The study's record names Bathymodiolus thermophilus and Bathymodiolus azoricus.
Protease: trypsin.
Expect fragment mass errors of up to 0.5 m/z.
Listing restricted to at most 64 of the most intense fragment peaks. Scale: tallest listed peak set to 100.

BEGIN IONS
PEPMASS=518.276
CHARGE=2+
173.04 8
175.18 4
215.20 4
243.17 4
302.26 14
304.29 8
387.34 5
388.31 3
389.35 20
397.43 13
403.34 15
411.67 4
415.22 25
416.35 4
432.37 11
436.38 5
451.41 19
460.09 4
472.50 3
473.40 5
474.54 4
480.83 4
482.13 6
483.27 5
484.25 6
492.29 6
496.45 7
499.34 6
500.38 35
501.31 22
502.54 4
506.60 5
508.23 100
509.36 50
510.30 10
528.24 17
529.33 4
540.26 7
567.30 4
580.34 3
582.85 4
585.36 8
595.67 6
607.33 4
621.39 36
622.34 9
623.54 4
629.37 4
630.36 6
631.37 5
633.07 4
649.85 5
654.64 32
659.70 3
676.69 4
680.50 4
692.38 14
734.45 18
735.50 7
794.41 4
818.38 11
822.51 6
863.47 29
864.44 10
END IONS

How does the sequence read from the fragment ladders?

The neutral mass is 1034.537 Da for the 2+ precursor at m/z 518.276.

From a start of water plus a proton (19.018), the y ions read from the C-terminal end:
y1 175.18: +156.16 = R
y2 304.29: +129.11 = E
y3 451.41: +147.12 = F
y4 508.23: +56.82 = G
y5 621.39: +113.16 = L/I
y6 734.45: +113.06 = L/I
y7 863.47: +129.02 = E
Subtract the last y ion from the whole peptide (MH+): 172.07 = a gap consistent with A + T, or D + G

b ions in order from the N-terminus, measured from a proton (1.007):
b2 173.04: +172.03 = a gap consistent with A + T, or D + G
b3 302.26: +129.22 = E
b4 415.22: +112.96 = L/I
b5 528.24: +113.02 = L/I
b6 585.36: +57.12 = G
Mass difference, last b ion to MH+ minus H2O: 432.17 = residues not identified by this step

What the steps support is <gap 172.03>ELLGFER; they leave the rest open. Mass does not tell L from I, so L stands for either.

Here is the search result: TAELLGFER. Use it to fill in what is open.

172.03 = TA (calculated 172.085)
Calculated mass 1034.540 Da; observed 1034.537 Da.

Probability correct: 0.99
Identified fragments:
173.04	b2
175.18	y1
302.26	b3
304.29	y2
415.22	b4
416.35	b4 iso1
432.37	y7²⁺
451.41	y3
500.38	a5
508.23	y4
528.24	b5
529.33	b5 iso1
567.30	b6-H2O
585.36	b6
621.39	y5
622.34	y5 iso1
734.45	y6
735.50	y6 iso1
863.47	y7
864.44	y7 iso1